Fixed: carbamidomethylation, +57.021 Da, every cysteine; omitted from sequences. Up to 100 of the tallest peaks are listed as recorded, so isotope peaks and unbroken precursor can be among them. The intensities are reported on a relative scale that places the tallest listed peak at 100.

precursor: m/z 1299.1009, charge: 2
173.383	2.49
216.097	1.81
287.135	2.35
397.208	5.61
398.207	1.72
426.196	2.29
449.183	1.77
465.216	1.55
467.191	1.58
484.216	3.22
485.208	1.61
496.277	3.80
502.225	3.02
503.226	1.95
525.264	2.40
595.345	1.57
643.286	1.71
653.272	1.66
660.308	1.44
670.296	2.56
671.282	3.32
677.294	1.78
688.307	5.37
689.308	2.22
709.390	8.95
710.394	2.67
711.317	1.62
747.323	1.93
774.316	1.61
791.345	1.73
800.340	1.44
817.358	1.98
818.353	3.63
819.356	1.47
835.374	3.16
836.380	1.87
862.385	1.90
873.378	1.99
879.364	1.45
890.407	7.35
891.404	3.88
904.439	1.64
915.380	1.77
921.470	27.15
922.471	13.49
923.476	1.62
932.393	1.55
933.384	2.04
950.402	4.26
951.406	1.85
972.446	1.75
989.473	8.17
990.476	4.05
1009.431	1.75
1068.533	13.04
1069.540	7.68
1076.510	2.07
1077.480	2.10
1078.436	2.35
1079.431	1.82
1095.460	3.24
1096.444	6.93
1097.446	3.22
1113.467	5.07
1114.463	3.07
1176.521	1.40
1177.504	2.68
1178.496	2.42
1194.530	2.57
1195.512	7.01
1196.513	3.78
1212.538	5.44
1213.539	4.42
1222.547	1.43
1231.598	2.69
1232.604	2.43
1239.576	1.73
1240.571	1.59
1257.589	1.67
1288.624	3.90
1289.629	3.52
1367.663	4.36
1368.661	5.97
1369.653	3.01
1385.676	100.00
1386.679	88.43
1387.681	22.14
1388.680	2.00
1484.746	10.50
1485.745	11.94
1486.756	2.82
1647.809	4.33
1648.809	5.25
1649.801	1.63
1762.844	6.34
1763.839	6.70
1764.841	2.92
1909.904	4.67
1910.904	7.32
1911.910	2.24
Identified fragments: 397.21 is y3 +SYK | 496.28 is y4 +V | 595.35 is y5 +V | 709.39 is y6 +N | 921.47 is y8 +PD | 1068.53 is y9 +F | 1231.60 is y10 +Y | 1288.62 is y11 +G | 1385.68 is y12 +P | 1484.75 is y13 +V | 1647.81 is y14 +Y | 1762.84 is y15 +D | 1909.90 is y16 +F | 287.14 is b3 +ANT | 502.23 is b5 +SQ | 688.31 is b6 +W | 835.37 is b7 +F | 950.40 is b8 +D | 1113.47 is b9 +Y | 1212.54 is b10 +V | 904.44 is y8-NH3 | 1367.66 is y12-H2O | 1368.66 is y12-NH3 | 484.22 is b5-H2O | 670.30 is b6-H2O | 671.28 is b6-NH3 | 817.36 is b7-H2O | 818.35 is b7-NH3 | 932.39 is b8-H2O | 933.38 is b8-NH3 | 1095.46 is b9-H2O | 1096.44 is b9-NH3 | 1194.53 is b10-H2O | 1195.51 is b10-NH3 | 660.31 is a6 | 216.10 is internal NT | 426.20 is internal PDNV | 449.18 is internal WFD | 465.22 is internal PGYF | 503.23 is internal TSQW | 525.26 is internal PDNVV | 677.29 is internal PGYFPD | 398.21 is y3 isotope | 689.31 is b6 isotope | 710.39 is y6 isotope | 819.36 is b7-NH3 isotope | 836.38 is b7 isotope | 922.47 is y8 isotope | 923.48 is y8 2nd isotope | 951.41 is b8 isotope | 1069.54 is y9 isotope | 1097.45 is b9-NH3 isotope | 1114.46 is b9 isotope | 1196.51 is b10-NH3 isotope | 1213.54 is b10 isotope | 1232.60 is y10 isotope | 1289.63 is y11 isotope | 1369.65 is y12-NH3 isotope | 1386.68 is y12 isotope | 1387.68 is y12 2nd isotope | 1388.68 is y12 3rd isotope | 1485.75 is y13 isotope | 1486.76 is y13 2nd isotope | 1648.81 is y14 isotope | 1649.80 is y14 2nd isotope | 1763.84 is y15 isotope | 1764.84 is y15 2nd isotope | 1910.90 is y16 isotope | 1911.91 is y16 2nd isotope
ID: ANTSQWFDYVPGYFPDNVVSYK [0.99]
Error: -1.5 ppm; Share of listed intensity explained: 87%; Backbone bonds with an ion: 15 of 21; Taxon: Ferrimicrobium acidiphilum; Observed mass: 2596.187 Da

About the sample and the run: Sample organism: Ferrimicrobium acidiphilum DSM 19497. The sample: strain: DSM 19497; material: cells. Proteolytic enzyme: trypsin. Acquired on Orbitrap Fusion with HCD.